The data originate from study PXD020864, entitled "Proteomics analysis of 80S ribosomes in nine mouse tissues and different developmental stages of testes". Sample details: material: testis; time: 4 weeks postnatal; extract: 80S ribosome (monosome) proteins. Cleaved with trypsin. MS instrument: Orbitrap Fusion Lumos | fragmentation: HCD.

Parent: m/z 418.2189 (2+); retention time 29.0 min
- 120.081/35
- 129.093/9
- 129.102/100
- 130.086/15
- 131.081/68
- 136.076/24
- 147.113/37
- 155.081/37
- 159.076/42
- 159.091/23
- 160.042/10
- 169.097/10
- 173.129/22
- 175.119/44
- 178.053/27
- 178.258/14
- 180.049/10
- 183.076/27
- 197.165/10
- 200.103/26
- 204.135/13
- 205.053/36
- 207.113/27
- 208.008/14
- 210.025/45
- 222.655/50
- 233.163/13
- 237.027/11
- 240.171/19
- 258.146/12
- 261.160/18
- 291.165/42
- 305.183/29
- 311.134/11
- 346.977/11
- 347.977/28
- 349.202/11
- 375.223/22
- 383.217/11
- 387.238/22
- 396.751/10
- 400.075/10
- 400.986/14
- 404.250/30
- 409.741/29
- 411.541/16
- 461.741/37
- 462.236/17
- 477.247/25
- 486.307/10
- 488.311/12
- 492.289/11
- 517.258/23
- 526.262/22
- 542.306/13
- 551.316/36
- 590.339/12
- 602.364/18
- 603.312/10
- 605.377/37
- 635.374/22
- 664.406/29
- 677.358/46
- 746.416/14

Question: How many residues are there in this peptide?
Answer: 8 residues long.

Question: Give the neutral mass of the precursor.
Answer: Taking the proton mass 1.00728 off the m/z and then multiplying by 2 gives 834.423 Da.

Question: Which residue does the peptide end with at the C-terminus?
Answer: Lysine, i.e. K.

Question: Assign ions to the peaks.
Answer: y1-H2O = 129.102; y1-NH3 = 130.086; a2 = 131.081; y1 = 147.113; b2 = 159.076; immonium W = 159.091; y2 = 204.135; y3 = 291.165; y4 = 477.247; y5 = 590.339; y6 = 677.358

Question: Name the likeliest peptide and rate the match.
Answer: SASLWSGK [secure]

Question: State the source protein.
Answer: Disintegrin and metalloproteinase domain-containing protein 32 (Adam32, Q8K410), residues 667 to 674.